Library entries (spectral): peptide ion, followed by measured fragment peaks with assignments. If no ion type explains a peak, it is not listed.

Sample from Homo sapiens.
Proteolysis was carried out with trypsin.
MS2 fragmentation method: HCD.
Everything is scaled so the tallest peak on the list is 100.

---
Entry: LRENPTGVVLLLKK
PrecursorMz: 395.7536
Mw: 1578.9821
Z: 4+
peaks:
  129.1026: 67  # y1-H2O
  130.0866: 10  # y1-NH3
  147.1131: 19  # y1
  157.0975: 10  # internal GV
  242.1865: 23  # internal LK
  253.1661: 11  # b2-NH3
  256.1656: 14  # internal GVV
  257.1969: 7  # y2-H2O
  275.2082: 21  # y2
  357.2695: 10  # y6++
  388.2923: 48  # y3
  391.2506: 33  # parent-H2O++++
  391.5010: 25  # parent-NH3++++
  399.2355: 9  # b3
  425.2325: 14  # b8-H2O++
  435.3137: 29  # y8++
  454.2679: 7  # internal PTGVV
  474.7677: 22  # b9-H2O++
  485.2837: 9  # a4
  485.8372: 8  # y9++
  496.2518: 32  # b4-NH3
  501.3766: 55  # y4
  513.2790: 100  # b4
  614.4611: 37  # y5
  713.5291: 37  # y6
  849.4582: 18  # b8-H2O
  948.5273: 12  # b9-H2O
ID confidence: 0.99

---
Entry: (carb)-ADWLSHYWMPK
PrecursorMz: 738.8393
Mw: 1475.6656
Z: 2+
peaks:
  115.0501: 7  # b1
  129.1020: 12  # y1-H2O
  136.0753: 63  # Imm-Y
  147.1124: 19  # y1
  159.0912: 65  # Imm-W
  226.1542: 15  # y2-H2O
  244.1648: 100  # y2
  368.1595: 8  # b6-H2O++
  375.2049: 15  # y3
  388.1603: 17  # a3
  416.1552: 24  # b3
  561.2836: 7  # y4
  624.3034: 14  # y9++
  681.8166: 11  # y10++
  724.3461: 9  # y5
  861.4048: 13  # y6
  916.3900: 14  # b7
  948.4364: 38  # y7
  1061.5210: 17  # y8
  1102.4702: 20  # b8
  1233.5101: 20  # b9
ID confidence: 0.99